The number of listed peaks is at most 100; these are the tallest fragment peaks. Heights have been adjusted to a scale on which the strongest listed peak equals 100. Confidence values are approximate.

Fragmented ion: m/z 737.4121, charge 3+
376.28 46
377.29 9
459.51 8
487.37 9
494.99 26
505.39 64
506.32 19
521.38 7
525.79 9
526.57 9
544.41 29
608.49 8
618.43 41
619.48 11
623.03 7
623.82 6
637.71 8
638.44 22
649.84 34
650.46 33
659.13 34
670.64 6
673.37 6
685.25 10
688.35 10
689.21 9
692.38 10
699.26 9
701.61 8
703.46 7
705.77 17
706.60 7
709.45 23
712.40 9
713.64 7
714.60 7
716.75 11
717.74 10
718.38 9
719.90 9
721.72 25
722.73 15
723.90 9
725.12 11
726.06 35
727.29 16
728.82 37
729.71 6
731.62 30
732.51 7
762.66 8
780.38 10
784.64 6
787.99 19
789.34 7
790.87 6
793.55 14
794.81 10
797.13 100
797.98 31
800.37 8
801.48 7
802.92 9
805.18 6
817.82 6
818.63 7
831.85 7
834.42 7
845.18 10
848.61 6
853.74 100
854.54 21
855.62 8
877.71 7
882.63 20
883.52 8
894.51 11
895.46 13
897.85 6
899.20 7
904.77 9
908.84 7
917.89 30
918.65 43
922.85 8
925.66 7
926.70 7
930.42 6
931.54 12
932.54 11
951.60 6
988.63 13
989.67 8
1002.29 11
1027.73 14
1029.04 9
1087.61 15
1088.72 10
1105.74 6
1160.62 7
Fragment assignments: 853.74 b14++; 797.13 b13++; 505.39 y2; 376.28 y1; 618.43 y3; 659.13 b11++; 649.84 b11-H2O++; 544.41 b9++; 494.99 b8++; 506.32 y2 isotope; 1087.61 b9; 988.63 b8; 619.48 y3 isotope; 894.51 y5; 1088.72 b9 isotope; 688.35 b4; 487.37 y2-H2O; 377.29 y1 isotope; 608.49 b10++; 989.67 b8 isotope; 789.34 b5; 1105.74 y7-H2O
ID: (+229.16)-AQQMTGAAVQTYLLEK(+229.16) (firm)
Monoisotopic mass: 2209.2182 Da
Precursor error: -1.7 ppm
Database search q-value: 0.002
Neutral mass: 2209.214 Da
Order not shown by the fragments: A1-M4, G6-A8, Y12-L13

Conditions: The origin of the sample is Homo sapiens. Proteins were cut into peptides with trypsin. Acquisition: CID on Orbitrap Fusion Lumos. Fragment m/z values are accurate only to about 0.5.